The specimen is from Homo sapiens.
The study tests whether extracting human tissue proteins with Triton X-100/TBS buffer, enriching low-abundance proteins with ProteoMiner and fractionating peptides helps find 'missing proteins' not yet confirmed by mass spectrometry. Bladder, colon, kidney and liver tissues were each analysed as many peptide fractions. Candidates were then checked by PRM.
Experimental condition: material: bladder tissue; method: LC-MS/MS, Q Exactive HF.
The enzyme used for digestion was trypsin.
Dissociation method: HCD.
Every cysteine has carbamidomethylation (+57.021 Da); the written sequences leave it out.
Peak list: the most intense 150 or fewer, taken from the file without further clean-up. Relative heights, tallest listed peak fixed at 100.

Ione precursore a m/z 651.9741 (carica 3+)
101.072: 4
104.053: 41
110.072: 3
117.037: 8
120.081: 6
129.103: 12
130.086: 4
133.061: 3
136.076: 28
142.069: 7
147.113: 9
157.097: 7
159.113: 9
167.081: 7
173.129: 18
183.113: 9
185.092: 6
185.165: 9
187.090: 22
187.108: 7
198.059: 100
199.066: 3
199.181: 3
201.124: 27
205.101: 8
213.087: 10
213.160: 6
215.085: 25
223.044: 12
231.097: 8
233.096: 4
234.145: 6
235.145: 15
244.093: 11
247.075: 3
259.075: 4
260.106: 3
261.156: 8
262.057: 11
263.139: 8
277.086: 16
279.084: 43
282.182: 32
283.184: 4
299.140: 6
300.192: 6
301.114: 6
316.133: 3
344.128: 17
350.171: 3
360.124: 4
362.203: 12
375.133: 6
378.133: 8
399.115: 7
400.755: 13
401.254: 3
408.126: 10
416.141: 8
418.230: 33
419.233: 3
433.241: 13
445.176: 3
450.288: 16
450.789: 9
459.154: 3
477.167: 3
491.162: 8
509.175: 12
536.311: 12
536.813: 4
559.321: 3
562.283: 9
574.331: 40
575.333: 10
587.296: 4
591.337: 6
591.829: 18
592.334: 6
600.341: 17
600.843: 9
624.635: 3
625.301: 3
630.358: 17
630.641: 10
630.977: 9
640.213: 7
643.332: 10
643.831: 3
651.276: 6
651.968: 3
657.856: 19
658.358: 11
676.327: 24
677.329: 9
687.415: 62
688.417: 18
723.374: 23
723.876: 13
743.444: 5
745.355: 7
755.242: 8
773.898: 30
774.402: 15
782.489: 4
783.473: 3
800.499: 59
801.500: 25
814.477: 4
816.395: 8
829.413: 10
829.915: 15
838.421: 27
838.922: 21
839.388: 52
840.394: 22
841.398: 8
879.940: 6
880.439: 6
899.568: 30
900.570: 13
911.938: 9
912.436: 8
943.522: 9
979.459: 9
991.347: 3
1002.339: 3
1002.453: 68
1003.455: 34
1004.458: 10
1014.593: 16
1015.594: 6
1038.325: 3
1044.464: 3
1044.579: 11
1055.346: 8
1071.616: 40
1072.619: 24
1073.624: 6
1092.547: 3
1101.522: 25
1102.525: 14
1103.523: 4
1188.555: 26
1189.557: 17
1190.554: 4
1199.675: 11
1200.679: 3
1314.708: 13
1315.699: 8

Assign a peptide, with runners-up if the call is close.
  MM[+15.9949]ETMDQGDVIIRPSSK (0.90)
  M[+15.9949]METMDQGDVIIRPSSK (0.10)

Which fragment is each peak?
147.113 is y1; 234.145 is y2; 418.230 is y4; 574.331 is y5; 687.415 is y6; 800.499 is y7; 400.755 is y7^2; 899.568 is y8; 450.288 is y8^2; 1014.593 is y9; 1071.616 is y10; 536.311 is y10^2; 1199.675 is y11; 600.341 is y11^2; 1314.708 is y12; 657.856 is y12^2; 723.374 is y13^2; 773.898 is y14^2; 838.421 is y15^2; 911.938 is y16^2; 279.084 is b2; 408.126 is b3; 509.175 is b4; 640.213 is b5; 755.242 is b6; 1055.346 is b9; 129.103 is y1-H2O; 130.086 is y1-NH3; 782.489 is y7-H2O; 783.473 is y7-NH3; 591.337 is y11-H2O^2; 591.829 is y11-NH3^2; 829.413 is y15-H2O^2; 829.915 is y15-NH3^2; 879.940 is y16-CH4SO^2; 215.085 is b2-CH4SO; 344.128 is b3-CH4SO; 445.176 is b4-CH4SO; 491.162 is b4-H2O; 991.347 is b9-CH4SO; 1038.325 is b9-NH3; 630.641 is prec-CH4SO^3; 157.097 is int PS-CO; 167.081 is int PS-H2O; 185.092 is int PS; 185.165 is int VI-CO; 205.101 is int TM-CO; 213.087 is int ET-H2O; 213.160 is int VI; 231.097 is int ET; 233.096 is int TM; 244.093 is int DQ; 247.075 is int MD; 259.075 is int M[+15.9949]E-H2O; 277.086 is int M[+15.9949]E; 301.114 is int DQG; 360.124 is int M[+15.9949]ET-H2O; 375.133 is int MDQ; 378.133 is int M[+15.9949]ET; 416.141 is int DQGD; 477.167 is int ETMD; 101.072 is imm Q; 104.053 is imm M; 401.254 is y7^2 iso1; 419.233 is y4 iso1; 450.789 is y8^2 iso1; 536.813 is y10^2 iso1; 575.333 is y5 iso1; 592.334 is y11-NH3^2 iso1; 600.843 is y11^2 iso1; 630.977 is prec-CH4SO^3 iso1; 658.358 is y12^2 iso1; 688.417 is y6 iso1; 723.876 is y13^2 iso1; 774.402 is y14^2 iso1; 801.500 is y7 iso1; 838.922 is y15^2 iso1; 880.439 is y16-CH4SO^2 iso1; 900.570 is y8 iso1; 912.436 is y16^2 iso1; 1015.594 is y9 iso1; 1072.619 is y10 iso1; 1073.624 is y10 iso2; 1200.679 is y11 iso1

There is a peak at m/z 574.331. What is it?
The signal at m/z 574.331 is annotated y5: the last 5 residues (RPSSK), charge 1+.

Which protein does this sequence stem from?
Transcription elongation factor SPT6 (SUPT6H, Q7KZ85), residues 1346 to 1362.

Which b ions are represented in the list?
b2, b3, b4, b5, b6 and b9.